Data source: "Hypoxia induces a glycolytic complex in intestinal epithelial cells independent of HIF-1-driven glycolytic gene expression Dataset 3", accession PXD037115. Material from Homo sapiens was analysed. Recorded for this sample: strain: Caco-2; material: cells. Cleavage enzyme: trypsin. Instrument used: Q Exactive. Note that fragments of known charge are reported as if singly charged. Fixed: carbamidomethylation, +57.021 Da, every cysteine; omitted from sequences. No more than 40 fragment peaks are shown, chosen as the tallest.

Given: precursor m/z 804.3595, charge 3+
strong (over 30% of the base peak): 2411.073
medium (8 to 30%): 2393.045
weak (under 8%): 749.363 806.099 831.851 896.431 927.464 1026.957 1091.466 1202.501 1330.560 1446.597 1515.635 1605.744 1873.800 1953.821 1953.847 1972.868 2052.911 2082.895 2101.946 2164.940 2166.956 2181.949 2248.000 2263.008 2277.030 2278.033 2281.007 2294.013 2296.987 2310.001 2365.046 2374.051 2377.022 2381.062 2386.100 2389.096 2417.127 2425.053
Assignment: unassigned
Measured neutral mass: 2410.057 Da